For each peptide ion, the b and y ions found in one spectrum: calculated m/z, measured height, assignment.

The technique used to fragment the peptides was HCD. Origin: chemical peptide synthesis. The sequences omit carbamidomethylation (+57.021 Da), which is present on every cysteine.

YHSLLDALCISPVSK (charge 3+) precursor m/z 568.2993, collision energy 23
[147.113:2] y1
[215.637:1] y4++
[234.145:7] y2
[259.153:1] y5++
[301.130:3] b2
[315.695:7] y6++
[333.213:1] y3
[365.182:2] b6++
[388.162:1] b3
[395.710:58] y7++
[400.701:25] b7++
[430.266:22] y4
[452.252:18] y8++
[457.243:22] b8++
[487.771:2] y9++
[501.246:2] b4
[517.298:72] y5
[537.258:17] b9++
[545.284:1] y10++
[593.800:3] b10++
[601.826:1] y11++
[614.330:5] b5
[630.382:78] y6
[637.316:5] b11++
[685.842:1] b12++
[701.884:1] y13++
[729.357:11] b6
[735.376:1] b13++
[778.893:1] b14++
[790.413:100] y7
[800.394:89] b7
[903.497:5] y8
[913.478:38] b8
[974.534:1] y9
[1073.508:12] b9
[1089.561:1] y10
[1186.593:1] b10
[1273.625:1] b11

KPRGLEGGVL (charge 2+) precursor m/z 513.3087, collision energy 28
[132.102:19] y1
[226.155:1] b2
[231.170:6] y2
[341.206:2] b6++
[345.213:1] y4
[369.716:2] b7++
[382.256:1] b3
[398.227:22] b8++
[447.761:100] b9++
[449.261:1] y9++
[474.256:1] y5
[552.362:3] b5
[681.404:6] b6
[738.426:4] b7
[795.447:33] b8
[800.462:2] y8
[894.516:30] b9
[897.515:14] y9

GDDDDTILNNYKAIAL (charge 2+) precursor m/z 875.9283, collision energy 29
[132.102:38] y1
[173.056:21] b2
[203.139:100] y2
[288.083:29] b3
[316.223:7] y3
[387.260:4] y4
[403.110:31] b4
[515.355:34] y5
[518.137:36] b5
[619.184:57] b6
[678.419:15] y6
[682.802:2] b12++
[718.320:18] b13++
[732.268:37] b7
[774.862:4] b14++
[792.461:13] y7
[810.381:3] b15++
[845.352:11] b8
[906.504:32] y8
[959.395:4] b9
[1019.588:44] y9
[1073.438:4] b10
[1132.672:13] y10
[1233.720:7] y11
[1236.501:8] b11
[1348.747:3] y12
[1364.596:4] b12
[1435.634:51] b13
[1548.718:21] b14
[1619.755:2] b15

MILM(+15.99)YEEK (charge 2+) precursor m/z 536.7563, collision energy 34
[147.113:14] y1
[245.132:45] b2
[276.155:29] y2
[358.216:6] b3
[405.198:16] y3
[414.694:7] y6++
[471.236:2] y7++
[568.261:56] y4
[715.297:41] y5
[828.381:100] y6
[941.465:21] y7

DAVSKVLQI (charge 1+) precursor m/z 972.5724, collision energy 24
[286.140:7] b3
[373.172:11] b4
[501.267:18] b5
[600.335:93] b6
[687.440:15] y6
[713.419:99] b7
[786.508:4] y7
[841.478:100] b8
[857.545:10] y8

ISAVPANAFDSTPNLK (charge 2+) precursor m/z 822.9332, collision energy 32
[147.113:4] y1
[201.123:17] b2
[260.197:5] y2
[272.160:100] b3
[371.229:16] b4
[374.240:2] y3
[461.237:1] y8++
[468.282:1] b5
[471.293:59] y4
[539.319:1] b6
[553.777:1] y10++
[572.340:9] y5
[589.296:1] y11++
[637.822:37] y12++
[653.362:1] b7
[659.372:21] y6
[687.357:4] y13++
[724.399:1] b8
[774.399:15] y7
[921.468:17] y8
[992.505:9] y9
[1073.526:1] b11
[1106.548:13] y10
[1177.585:9] y11
[1274.638:95] y12
[1373.706:1] y13
[1444.743:1] y14
[1531.775:1] y15

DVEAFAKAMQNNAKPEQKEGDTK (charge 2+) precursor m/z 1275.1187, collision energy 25
[415.182:2] b4
[420.209:3] y4
[549.251:4] y5
[633.288:3] b6
[677.346:3] y6
[805.405:6] y7
[832.420:6] b8
[958.978:6] y17++
[994.497:5] y18++
[1031.500:27] y9
[1065.518:6] b19++
[1068.031:3] y19++
[1091.519:2] b10
[1094.029:3] b20++
[1103.550:10] y20++
[1151.542:100] b21++
[1159.595:4] y10
[1168.071:3] y21++
[1202.066:9] b22++
[1205.562:3] b11
[1217.605:10] y22++
[1518.737:4] b14

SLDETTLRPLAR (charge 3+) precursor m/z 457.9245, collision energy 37
[175.119:29] y1
[201.123:14] b2
[228.650:1] y4++
[246.156:2] y2
[306.701:1] y5++
[316.150:2] b3
[359.240:1] y3
[363.243:4] y6++
[413.767:5] y7++
[456.293:34] y4
[464.290:23] y8++
[528.812:45] y9++
[586.325:100] y10++
[642.867:6] y11++
[826.526:1] y7

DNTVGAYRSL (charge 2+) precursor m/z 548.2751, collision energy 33
[132.102:4] y1
[219.134:6] y2
[230.077:34] b2
[305.171:1] y5++
[331.125:26] b3
[333.682:1] y6++
[375.235:5] y3
[383.216:1] y7++
[430.193:1] b4
[433.740:1] y8++
[487.215:1] b5
[538.298:10] y4
[558.252:1] b6
[609.336:9] y5
[666.357:100] y6
[765.425:24] y7
[866.473:9] y8
[877.416:1] b8
[964.448:1] b9

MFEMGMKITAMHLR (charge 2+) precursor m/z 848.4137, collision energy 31
[175.119:80] y1
[279.116:42] b2
[288.203:13] y2
[408.159:64] b3
[425.262:14] y3
[485.287:7] y8++
[539.199:4] b4
[550.807:4] y9++
[556.302:14] y4
[579.318:15] y10++
[596.221:19] b5
[627.340:21] y5
[644.838:46] y11++
[709.359:43] y12++
[727.261:7] b6
[728.387:87] y6
[782.893:34] y13++
[841.471:100] y7
[855.356:5] b7
[968.440:16] b8
[969.566:64] y8
[1069.488:3] b9
[1100.607:24] y9
[1157.628:72] y10
[1288.669:28] y11
[1417.711:20] y12
[1564.780:3] y13

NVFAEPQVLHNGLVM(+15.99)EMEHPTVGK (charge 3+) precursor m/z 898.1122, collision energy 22
[147.113:1] y1
[204.134:1] y2
[214.119:5] b2
[361.187:3] b3
[432.224:2] b4
[501.303:1] y5
[561.267:3] b5
[587.765:1] y10++
[637.299:1] y11++
[638.362:1] y6
[759.907:1] b14++
[847.903:1] y15++
[897.946:22] b16++
[898.445:100] y8
[904.445:1] y16++
[1066.535:8] y19++
[1096.517:1] b19++
[1131.056:2] y20++
[1166.575:3] y21++
[1174.523:1] y10
[1195.567:1] b21++
[1240.109:6] y22++
[1245.101:1] b22++

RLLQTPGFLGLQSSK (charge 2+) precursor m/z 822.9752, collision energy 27
[147.113:56] y1
[234.145:50] y2
[321.177:96] y3
[383.277:11] b3
[449.235:38] y4
[511.335:52] b4
[542.319:44] b10++
[598.861:20] b11++
[612.383:100] b5
[619.341:76] y6
[662.890:20] b12++
[732.425:23] y7
[913.525:59] b8
[1026.609:68] b9
[1033.568:74] y10
[1083.631:40] b10
[1196.715:98] b11
[1324.774:54] b12
[1411.806:21] b13
[1498.838:18] b14

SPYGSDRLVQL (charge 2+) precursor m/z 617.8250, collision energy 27
[132.102:8] y1
[185.092:47] b2
[260.160:41] y2
[348.155:24] b3
[359.229:6] y3
[382.172:1] b7++
[405.177:11] b4
[438.714:9] b8++
[472.313:1] y4
[488.248:21] b9++
[492.209:3] b5
[525.783:14] y9++
[552.278:88] b10++
[574.309:79] y10++
[607.236:3] b6
[628.414:5] y5
[743.441:11] y6
[763.337:5] b7
[830.473:23] y7
[876.421:19] b8
[887.495:100] y8
[975.489:87] b9
[1050.558:80] y9
[1103.548:10] b10
[1147.611:2] y10

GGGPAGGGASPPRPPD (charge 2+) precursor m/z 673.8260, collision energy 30
[134.045:1] y1
[231.098:8] y2
[269.124:7] b4
[328.150:29] y3
[340.162:27] b5
[397.183:21] b6
[454.204:9] b7
[484.251:4] y4
[510.254:2] b13++
[511.226:6] b8
[558.781:2] b14++
[581.304:12] y5
[582.263:11] b9
[588.294:35] y13++
[607.307:2] b15++
[616.805:19] y14++
[669.295:18] b10
[678.357:100] y6
[765.389:47] y7
[836.426:15] y8
[893.448:30] y9
[950.469:46] y10
[1007.490:61] y11
[1019.502:18] b13
[1078.528:10] y12